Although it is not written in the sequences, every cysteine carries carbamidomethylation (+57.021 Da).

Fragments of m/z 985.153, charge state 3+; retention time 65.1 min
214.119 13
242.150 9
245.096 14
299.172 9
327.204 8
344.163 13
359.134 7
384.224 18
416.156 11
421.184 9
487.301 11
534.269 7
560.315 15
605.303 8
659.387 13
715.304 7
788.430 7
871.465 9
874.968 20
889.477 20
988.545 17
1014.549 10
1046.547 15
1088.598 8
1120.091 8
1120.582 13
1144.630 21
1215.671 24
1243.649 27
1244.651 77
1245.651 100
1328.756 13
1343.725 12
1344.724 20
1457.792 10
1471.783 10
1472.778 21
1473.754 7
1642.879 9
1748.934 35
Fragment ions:
ion	m/z
y6+	560.32
y7+ +V	659.39
y8+ +E	788.43
y9+ +T	889.48
y10+ +V	988.55
y12+ +GV	1144.63
y13+ +A	1215.67
y14+ +I	1328.76
y15+ +E	1457.79
y18+ +PGH	1748.93
y18++	874.97
y21++ +PM(ox)V	1046.55
y22++ +F	1120.09
b3+ +DGW	359.13
b4+ +G	416.16
b7+ +EGI	715.30
y9-H2O+	871.47
y21-CH4SO++	1014.55
internal IAG	242.15
internal PM(ox)V	344.16
internal PGHE	421.18
internal PGHEI	534.27
internal PGHEIA	605.30
Peptide: DGWGEGIFPM(ox)VPGHEIAGVVTEVGAGVTR, probability 0.90
Modified residues: oxidation on M10
Formula: C131H201N35O41S
Share of listed intensity explained: 45%
Bonds covered: 14 of 28
Precursor neutral mass: 2952.437 Da
Residues whose order the peaks leave open: D1-W3, E5-I7, P9-V11, P12-H14, G18-V19, G24-R29
Apparently also in the isolation window: NVLGIQVPMATAVADVAAAR, charge 2, m/z 984.04; its peaks: b2+ 214.12, b3+ 327.20, b4+ 384.22, y5+ 487.30, y13+ 1243.65

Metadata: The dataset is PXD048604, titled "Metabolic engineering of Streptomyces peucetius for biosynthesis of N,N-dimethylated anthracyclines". The biological source of the sample is Streptomyces peucetius subsp. caesius. The proteins underwent trypsin digestion. Instrument and fragmentation method: Q Exactive HF, HCD.